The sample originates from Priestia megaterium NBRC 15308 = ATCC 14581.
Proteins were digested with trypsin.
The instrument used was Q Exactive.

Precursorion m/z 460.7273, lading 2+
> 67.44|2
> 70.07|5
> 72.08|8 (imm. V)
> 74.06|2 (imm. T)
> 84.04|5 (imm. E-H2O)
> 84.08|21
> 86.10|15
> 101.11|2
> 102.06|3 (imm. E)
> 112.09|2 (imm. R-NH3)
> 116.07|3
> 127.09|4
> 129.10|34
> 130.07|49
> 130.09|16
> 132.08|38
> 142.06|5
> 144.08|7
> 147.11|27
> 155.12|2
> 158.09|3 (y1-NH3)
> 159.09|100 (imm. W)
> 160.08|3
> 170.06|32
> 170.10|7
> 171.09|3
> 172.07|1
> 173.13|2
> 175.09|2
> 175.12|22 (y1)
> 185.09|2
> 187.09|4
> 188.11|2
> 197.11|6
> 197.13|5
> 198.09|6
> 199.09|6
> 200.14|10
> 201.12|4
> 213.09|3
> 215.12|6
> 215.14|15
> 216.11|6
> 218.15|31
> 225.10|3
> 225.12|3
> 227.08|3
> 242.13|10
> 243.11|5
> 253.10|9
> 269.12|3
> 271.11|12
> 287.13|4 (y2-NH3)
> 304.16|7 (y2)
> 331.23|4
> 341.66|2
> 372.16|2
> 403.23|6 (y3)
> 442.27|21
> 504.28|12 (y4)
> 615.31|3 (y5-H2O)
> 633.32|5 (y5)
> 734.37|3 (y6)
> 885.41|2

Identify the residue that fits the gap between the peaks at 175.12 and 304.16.
The gap equals 129.04 and corresponds to glutamate (E), which has a residue mass of 129.04.

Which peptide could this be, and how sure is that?
WTETVER
Conf.: confident, 99%

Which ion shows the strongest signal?
m/z 159.09 = imm. W; the immonium ion of tryptophan.

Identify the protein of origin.
Precorrin-2 C(20)-methyltransferase (cobI, A0A0B6ALY4), residues 78 to 84.

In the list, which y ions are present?
y1, y2, y3, y4, y5 and y6.

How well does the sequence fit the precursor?
Since the calculated m/z is 460.7272, the error works out to +0.1 ppm.